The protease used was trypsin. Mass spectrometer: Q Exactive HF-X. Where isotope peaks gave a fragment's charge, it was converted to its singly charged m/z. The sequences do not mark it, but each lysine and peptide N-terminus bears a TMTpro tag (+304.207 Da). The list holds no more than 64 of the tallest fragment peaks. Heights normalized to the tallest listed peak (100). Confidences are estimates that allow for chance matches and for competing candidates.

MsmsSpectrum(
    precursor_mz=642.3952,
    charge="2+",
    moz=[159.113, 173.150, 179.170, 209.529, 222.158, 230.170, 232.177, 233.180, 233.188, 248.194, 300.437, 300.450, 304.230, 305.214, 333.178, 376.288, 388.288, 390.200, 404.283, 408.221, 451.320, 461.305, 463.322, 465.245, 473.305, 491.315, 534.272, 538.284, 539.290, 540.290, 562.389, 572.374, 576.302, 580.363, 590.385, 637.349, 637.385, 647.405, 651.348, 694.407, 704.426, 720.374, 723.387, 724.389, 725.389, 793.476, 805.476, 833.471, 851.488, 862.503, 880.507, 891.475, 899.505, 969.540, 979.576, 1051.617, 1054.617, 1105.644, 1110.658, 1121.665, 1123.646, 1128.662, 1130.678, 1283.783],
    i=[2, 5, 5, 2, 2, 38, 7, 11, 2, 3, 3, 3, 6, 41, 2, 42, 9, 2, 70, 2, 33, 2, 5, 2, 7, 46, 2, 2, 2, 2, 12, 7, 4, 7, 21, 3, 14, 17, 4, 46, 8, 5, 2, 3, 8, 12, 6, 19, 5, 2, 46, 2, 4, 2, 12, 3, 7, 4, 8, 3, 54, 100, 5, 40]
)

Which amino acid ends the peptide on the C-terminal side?
K, that is, lysine.

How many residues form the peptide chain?
The peptide has 7 residues.

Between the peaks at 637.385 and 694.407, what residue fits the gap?
The two peaks differ by 57.022; this matches glycine (G), residue mass 57.021.

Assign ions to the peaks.
305.214 cleaved tag; 376.288 a1; 404.283 b1; 451.320 y1; 463.322 a2; 473.305 b2-H2O; 491.315 b2; 562.389 a3; 572.374 b3-H2O; 580.363 y2; 590.385 b3; 637.385 y3; 647.405 b4; 694.407 y4; 704.426 b5; 793.476 y5; 805.476 a6; 833.471 b6; 862.503 y6-H2O; 880.507 y6; 1283.783 parent

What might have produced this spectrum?
VSVGGEK
Match probability: 0.99